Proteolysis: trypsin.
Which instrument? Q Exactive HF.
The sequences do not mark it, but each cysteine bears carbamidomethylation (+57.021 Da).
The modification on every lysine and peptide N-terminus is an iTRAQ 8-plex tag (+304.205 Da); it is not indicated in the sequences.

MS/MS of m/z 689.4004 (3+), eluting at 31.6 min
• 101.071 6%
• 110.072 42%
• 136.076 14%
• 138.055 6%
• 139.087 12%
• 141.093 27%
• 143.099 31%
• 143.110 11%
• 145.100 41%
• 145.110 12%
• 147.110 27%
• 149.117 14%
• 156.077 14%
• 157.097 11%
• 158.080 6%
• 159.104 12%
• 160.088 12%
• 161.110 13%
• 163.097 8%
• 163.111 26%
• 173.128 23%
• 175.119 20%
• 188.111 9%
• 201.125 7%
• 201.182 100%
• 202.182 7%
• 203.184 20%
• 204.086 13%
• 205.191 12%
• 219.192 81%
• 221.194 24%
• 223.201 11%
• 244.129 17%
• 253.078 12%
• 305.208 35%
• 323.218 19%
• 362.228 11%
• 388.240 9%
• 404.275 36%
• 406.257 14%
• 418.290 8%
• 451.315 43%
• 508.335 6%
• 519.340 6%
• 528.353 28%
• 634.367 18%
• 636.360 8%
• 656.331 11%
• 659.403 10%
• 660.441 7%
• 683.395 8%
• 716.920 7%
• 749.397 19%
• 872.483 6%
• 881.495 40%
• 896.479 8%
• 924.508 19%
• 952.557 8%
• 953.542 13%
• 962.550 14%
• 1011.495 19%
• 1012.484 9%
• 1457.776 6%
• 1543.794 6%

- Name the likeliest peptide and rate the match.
  TLN[Deamidated]DFDATKK - 99%

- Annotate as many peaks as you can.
  - 406.257: b1
- 451.315: y1
- 519.340: b2
- 528.353: y4^2
- 634.367: b3
- 659.403: y6^2
- 683.395: prec-H2O^3
- 716.920: y7^2
- 749.397: b4
- 896.479: b5
- 1011.495: b6

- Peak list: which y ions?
  y1, y4, y6 and y7.

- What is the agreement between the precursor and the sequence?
  The m/z calculates to 689.4014, so the error is -1.4 ppm.

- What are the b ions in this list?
  b1, b2, b3, b4, b5 and b6.